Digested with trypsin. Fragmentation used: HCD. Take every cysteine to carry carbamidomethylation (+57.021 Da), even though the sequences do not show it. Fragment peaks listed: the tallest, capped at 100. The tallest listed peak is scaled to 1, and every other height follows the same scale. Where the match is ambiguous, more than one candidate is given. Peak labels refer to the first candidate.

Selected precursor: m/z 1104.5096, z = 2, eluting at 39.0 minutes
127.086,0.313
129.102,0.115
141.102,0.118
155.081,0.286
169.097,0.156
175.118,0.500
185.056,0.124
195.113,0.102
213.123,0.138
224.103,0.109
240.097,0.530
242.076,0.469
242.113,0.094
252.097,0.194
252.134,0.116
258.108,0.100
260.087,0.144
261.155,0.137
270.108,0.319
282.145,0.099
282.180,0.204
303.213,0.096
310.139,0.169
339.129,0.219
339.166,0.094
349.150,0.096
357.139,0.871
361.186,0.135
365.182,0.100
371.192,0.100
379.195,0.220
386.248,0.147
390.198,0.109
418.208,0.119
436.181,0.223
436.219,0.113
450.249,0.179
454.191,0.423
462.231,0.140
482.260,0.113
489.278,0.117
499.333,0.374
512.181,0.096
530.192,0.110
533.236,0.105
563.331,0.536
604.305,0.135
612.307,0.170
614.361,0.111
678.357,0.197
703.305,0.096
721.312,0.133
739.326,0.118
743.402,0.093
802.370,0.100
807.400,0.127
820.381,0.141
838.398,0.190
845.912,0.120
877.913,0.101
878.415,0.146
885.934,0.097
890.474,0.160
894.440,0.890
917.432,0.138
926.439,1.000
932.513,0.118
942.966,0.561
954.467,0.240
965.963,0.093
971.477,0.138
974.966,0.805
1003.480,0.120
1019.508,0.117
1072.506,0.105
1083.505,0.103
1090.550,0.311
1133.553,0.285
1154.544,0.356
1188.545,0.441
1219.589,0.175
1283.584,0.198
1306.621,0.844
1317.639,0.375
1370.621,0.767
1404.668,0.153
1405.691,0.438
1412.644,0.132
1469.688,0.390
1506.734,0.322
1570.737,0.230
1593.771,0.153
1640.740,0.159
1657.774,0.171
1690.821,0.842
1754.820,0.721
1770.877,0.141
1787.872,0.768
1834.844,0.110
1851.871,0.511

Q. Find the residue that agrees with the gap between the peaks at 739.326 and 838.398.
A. The gap comes to 99.072. The residue that fits is valine (V), residue mass 99.068.

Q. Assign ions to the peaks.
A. 175.118 = y1 +R, 303.213 = y2 +K, 450.249 = y3 +M(ox), 563.331 = y4 +I, 678.357 = y5 +D, 807.400 = y6 +E, 954.467 = y7 +F, 1083.505 = y8 +E, 1154.544 = y9 +A, 1283.584 = y10 +E, 1370.621 = y11 +S, 1469.688 = y12 +V, 1570.737 = y13 +T, 1657.774 = y14 +S, 1754.820 = y15 +P, 877.913 = y15++, 1851.871 = y16 +P, 926.439 = y16++, 974.966 = y17++ +P, 1003.480 = y18++ +G, 260.087 = b3 +DSG, 357.139 = b4 +P, 454.191 = b5 +P, 739.326 = b8 +PST, 838.398 = b9 +V, 386.248 = y3-CH4SO, 499.333 = y4-CH4SO, 614.361 = y5-CH4SO, 743.402 = y6-CH4SO, 890.474 = y7-CH4SO, 1019.508 = y8-CH4SO, 1090.550 = y9-CH4SO, 1219.589 = y10-CH4SO, 1306.621 = y11-CH4SO, 1405.691 = y12-CH4SO, 1506.734 = y13-CH4SO, 1593.771 = y14-CH4SO, 1640.740 = y14-NH3, 1690.821 = y15-CH4SO, 845.912 = y15-CH4SO++, 1787.872 = y16-CH4SO, 1834.844 = y16-NH3, 894.440 = y16-CH4SO++, 917.432 = y16-H2O++, 942.966 = y17-CH4SO++, 965.963 = y17-H2O++, 971.477 = y18-CH4SO++, 185.056 = b2-H2O, 242.076 = b3-H2O, 339.129 = b4-H2O, 436.181 = b5-H2O, 533.236 = b6-H2O, 721.312 = b8-H2O, 820.381 = b9-H2O, 1072.506 = p-CH4SO++, 127.086 = internal GP-CO, 155.081 = internal GP, 195.113 = internal PP, 224.103 = internal SGP-H2O, 242.113 = internal SGP, 252.134 = internal GPP, 282.145 = internal PPS, 339.166 = internal SGPP, 379.195 = internal PPPS, 482.260 = internal PPSTV, 878.415 = y15++ isotope

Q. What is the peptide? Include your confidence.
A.
#1 DSGPPPSTVSEAEFEDIM(ox)KR, probability 99%